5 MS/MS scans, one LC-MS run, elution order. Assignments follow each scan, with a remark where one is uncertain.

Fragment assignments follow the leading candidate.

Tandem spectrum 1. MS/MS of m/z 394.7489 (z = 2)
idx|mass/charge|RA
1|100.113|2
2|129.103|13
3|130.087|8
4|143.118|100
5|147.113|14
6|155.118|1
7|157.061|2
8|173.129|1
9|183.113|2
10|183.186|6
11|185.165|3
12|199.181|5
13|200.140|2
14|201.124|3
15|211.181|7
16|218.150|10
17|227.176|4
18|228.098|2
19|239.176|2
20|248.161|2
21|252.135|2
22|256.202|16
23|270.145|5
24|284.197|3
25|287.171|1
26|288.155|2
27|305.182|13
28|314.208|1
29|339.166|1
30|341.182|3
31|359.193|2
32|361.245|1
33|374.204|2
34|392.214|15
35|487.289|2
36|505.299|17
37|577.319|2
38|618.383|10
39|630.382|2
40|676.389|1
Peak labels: 147.113 y1, 305.182 y3, 392.214 y4, 505.299 y5, 618.383 y6, 284.197 b3, 129.103 y1-H2O, 130.087 y1-NH3, 287.171 y3-H2O, 288.155 y3-NH3, 374.204 y4-H2O, 487.289 y5-H2O, 143.118 a2, 256.202 a3, 173.129 int. LS-CO, 183.113 int. LS-H2O, 199.181 int. LL-CO, 201.124 int. LS, 227.176 int. LL, 314.208 int. LLS, 359.193 int. LSAS
Best candidate: GLLLSASK, 0.75; or GLLLSSAK, 0.10; or something unlisted, 0.15
Two adjacent residues could be the other way round.

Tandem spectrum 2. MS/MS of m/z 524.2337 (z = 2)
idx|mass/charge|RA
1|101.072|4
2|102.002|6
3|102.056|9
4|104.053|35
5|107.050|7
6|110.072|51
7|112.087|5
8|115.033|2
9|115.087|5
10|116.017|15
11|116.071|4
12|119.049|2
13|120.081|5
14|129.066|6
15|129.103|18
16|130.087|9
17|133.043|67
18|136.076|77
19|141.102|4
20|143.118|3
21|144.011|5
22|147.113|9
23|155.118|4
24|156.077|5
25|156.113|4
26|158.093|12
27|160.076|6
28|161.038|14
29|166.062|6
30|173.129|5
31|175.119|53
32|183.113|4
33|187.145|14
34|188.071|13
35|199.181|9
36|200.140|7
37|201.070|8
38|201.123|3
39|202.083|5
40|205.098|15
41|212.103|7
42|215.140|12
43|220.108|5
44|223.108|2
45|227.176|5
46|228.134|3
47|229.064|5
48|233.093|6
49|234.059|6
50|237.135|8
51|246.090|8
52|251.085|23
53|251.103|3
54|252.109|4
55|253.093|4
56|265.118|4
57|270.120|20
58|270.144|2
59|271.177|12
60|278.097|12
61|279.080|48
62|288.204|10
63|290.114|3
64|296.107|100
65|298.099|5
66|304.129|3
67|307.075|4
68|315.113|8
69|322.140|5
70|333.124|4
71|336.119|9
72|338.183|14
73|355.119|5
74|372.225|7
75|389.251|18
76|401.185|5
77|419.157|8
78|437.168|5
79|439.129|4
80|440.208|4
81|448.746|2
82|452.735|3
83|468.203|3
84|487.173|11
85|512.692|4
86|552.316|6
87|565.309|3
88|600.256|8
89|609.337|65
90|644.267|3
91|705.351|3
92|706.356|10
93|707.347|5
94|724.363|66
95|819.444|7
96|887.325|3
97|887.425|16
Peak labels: 175.119 y1, 288.204 y2, 389.251 y3, 552.316 y4, 609.337 y5, 724.363 y6, 887.425 y7, 439.129 b3, 158.093 y1-NH3, 271.177 y2-NH3, 372.225 y3-NH3, 706.356 y6-H2O, 133.043 a1, 296.107 a2, 187.145 int. TL-CO, 215.140 int. TL, 265.118 int. YT, 304.129 int. GYT-H2O, 322.140 int. GYT, 336.119 int. YDG, 437.168 int. DGYT, 112.087 immonium R-NH3, 136.076 immonium Y
Best candidate: C[Carbamidomethyl]YDGYTLR, 0.99
Calculated mass: 1046.4491 Da; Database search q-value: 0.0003; Residues whose order the peaks leave open: none

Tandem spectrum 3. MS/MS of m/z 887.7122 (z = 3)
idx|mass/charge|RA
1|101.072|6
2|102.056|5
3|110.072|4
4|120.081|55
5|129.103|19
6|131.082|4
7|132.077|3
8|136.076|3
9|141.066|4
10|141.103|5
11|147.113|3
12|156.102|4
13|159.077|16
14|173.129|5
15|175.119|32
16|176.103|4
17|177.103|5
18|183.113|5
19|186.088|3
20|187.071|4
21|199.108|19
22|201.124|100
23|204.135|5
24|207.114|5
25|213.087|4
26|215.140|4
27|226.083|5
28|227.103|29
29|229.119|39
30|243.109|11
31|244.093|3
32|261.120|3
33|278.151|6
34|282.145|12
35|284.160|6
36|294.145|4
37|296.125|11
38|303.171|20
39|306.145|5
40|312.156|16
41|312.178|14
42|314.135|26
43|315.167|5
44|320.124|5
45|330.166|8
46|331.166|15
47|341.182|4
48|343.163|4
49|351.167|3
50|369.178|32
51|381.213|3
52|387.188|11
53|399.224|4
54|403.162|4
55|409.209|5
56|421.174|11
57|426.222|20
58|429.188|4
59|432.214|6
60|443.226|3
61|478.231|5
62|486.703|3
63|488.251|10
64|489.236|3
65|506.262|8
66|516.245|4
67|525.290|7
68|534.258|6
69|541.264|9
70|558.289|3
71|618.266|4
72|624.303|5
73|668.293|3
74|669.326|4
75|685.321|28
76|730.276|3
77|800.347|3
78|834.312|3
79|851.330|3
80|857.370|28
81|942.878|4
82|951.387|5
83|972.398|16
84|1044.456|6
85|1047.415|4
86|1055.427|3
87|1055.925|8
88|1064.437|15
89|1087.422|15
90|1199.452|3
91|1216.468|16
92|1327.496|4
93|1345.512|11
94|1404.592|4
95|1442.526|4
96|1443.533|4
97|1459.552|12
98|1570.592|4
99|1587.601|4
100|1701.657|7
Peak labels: 175.119 y1, 312.178 y2, 426.222 y3, 525.290 y4, 685.321 y5, 343.163 y5++, 800.347 y6, 857.370 y7, 429.188 y7++, 972.398 y8, 486.703 y8++, 1087.422 y9, 1216.468 y10, 1345.512 y11, 1459.552 y12, 730.276 y12++, 1587.601 y13, 1701.657 y14, 851.330 y14++, 951.387 y16++, 1064.437 y18++, 229.119 b2, 330.166 b3, 387.188 b4, 534.258 b5, 668.293 y5-NH3, 1327.496 y11-H2O, 1442.526 y12-NH3, 1570.592 y13-NH3, 942.878 y16-NH3++, 1055.427 y18-H2O++, 1055.925 y18-NH3++, 312.156 b3-H2O, 369.178 b4-H2O, 516.245 b5-H2O, 201.124 a2, 506.262 a5, 131.082 int. TG-CO, 141.066 int. TG-H2O, 159.077 int. TG, 199.108 int. PE-CO, 215.140 int. LT, 227.103 int. PE, 243.109 int. NQ, 296.125 int. PES-H2O, 306.145 int. TGF, 314.135 int. PES, 315.167 int. SLN, 443.226 int. SLNQ, 541.264 int. PESLN, 669.326 int. PESLNQ, 101.072 immonium Q, 102.056 immonium E, 110.072 immonium H, 120.081 immonium F, 1443.533 y12-NH3 13C
Best candidate: DLTGFPESLNQNEEDDGDC[Carbamidomethyl]VNHR, 0.99
Calculated mass: 2660.1045 Da; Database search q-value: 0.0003; Residues whose order the peaks leave open: D1-L2, P6-E7, S8-L9
Probable second peptide in the scan: ADGQSC[Carbamidomethyl]LASMMYQEGK (2+, m/z 888.38): 147.113 y1, 187.071 b2, 204.135 y2, 244.093 b3, 624.303 y5, 1044.456 y9, 1404.592 y12

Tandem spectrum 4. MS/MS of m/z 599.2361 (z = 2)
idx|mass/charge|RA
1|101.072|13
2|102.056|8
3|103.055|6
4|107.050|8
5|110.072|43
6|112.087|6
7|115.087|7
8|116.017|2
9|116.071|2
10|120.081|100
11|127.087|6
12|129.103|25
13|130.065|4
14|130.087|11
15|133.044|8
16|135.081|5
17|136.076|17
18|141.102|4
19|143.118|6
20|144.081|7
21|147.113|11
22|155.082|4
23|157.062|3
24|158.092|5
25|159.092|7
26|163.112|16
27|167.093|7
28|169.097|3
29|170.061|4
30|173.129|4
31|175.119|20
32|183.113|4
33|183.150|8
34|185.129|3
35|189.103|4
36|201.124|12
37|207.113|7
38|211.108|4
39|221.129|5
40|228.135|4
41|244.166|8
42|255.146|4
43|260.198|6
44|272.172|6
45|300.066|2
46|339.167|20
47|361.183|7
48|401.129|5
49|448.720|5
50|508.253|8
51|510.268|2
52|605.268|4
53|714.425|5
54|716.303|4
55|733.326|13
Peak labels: no assignments
Best candidate: not identified

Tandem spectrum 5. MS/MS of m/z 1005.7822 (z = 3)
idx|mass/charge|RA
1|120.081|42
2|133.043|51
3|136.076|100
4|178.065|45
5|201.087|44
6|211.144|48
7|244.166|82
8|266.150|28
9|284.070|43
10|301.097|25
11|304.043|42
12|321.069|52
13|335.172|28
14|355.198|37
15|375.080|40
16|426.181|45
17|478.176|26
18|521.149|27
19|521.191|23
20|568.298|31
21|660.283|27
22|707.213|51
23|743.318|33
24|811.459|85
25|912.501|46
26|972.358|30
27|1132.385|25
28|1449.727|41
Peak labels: 244.166 y2, 811.459 y7, 912.501 y8, 1449.727 y12, 321.069 b2, 521.149 b4, 707.213 b6, 972.358 b9, 1132.385 b10, 355.198 y3-H2O, 133.043 a1, 201.087 int. AE, 211.144 int. PL, 266.150 int. PPA, 426.181 int. PPAC[Carbamidomethyl], 568.298 int. PLVEE, 660.283 int. PPAC[Carbamidomethyl]YA, 120.081 immonium F, 136.076 immonium Y
Best candidate: C[Carbamidomethyl]C[Carbamidomethyl]AEADPPAC[Carbamidomethyl]YATVFDQFTPLVEEPK, 0.90
Calculated mass: 3014.3136 Da; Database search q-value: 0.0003; Residues whose order the peaks leave open: A3-E4, A5-D6, P7-A9, Y11-V14, F15-F18, P20-E24, P25-K26

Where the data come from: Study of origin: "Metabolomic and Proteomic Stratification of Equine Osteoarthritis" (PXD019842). Sample: Equus caballus. Sample conditions: material: synovial fluid; extract: native (no depletion). Enzyme used for proteolysis: trypsin. The peptides were measured on Q Exactive.